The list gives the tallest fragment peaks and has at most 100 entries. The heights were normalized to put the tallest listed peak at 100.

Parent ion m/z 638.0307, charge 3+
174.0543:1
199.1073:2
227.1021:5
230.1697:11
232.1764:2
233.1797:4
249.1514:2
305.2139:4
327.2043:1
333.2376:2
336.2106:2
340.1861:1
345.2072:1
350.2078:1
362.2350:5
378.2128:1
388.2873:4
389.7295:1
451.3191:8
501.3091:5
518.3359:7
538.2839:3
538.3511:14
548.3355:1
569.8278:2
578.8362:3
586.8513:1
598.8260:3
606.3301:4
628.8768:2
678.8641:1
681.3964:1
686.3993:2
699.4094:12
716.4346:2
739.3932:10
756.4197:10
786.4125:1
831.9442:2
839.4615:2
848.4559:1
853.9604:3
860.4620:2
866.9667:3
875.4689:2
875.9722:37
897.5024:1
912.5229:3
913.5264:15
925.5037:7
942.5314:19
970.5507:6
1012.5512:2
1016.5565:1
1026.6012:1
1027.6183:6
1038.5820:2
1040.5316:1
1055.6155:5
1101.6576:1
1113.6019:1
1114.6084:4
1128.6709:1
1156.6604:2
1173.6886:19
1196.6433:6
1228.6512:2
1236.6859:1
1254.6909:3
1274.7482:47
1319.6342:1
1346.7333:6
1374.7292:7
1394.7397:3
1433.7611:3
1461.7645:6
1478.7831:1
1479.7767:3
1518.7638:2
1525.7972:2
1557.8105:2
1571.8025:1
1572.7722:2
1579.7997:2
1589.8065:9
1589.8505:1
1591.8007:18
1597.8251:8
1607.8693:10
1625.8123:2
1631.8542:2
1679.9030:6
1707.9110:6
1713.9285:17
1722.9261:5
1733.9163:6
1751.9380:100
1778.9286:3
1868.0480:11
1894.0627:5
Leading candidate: [+304.2071]-GRPTPEITW[+31.9898]SK[+304.2071] (probable)
Mods: a TMTpro tag on the N-terminus, dioxidation on W9 and a TMTpro tag on K11 | Elemental formula: C73[13C]14H140N18[15N]4O25 | Error: -0.4 ppm | Explained intensity: 28% | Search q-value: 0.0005 | Measured neutral mass: 1911.070 Da
Ions assigned: 451.3191: y1 | 538.3511: y2 | 756.4197: y3 | 970.5507: y5 | 1196.6433: y7 | 598.8260: y7++ | 1394.7397: y9 | 362.2350: b1 | 518.3359: b2 | 716.4346: b4 | 942.5314: b6 | 1055.6155: b7 | 1156.6604: b8 | 578.8362: b8++ | 1374.7292: b9 | 1461.7645: b10 | 739.3932: y3-NH3 | 839.4615: y4-H2O | 501.3091: b2-NH3 | 699.4094: b4-NH3 | 350.2078: b4-NH3++ | 925.5037: b6-NH3 | 1038.5820: b7-NH3 | 569.8278: b8-H2O++ | 678.8641: b9-H2O++ | 1027.6183: a7 | 1128.6709: a8 | 1346.7333: a9 | 1433.7611: a10 | 340.1861: int. PEI | 538.2839: int. PTPEI | 305.2139: cleaved tag

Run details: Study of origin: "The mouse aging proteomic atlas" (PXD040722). Sample: Mus musculus. Experimental condition: strain: C57BL/6J; genotype: wild type; mixed in run: ages 6, 15, 24 and 30 months. The digest was prepared with trypsin. Data acquired on Orbitrap Fusion Lumos.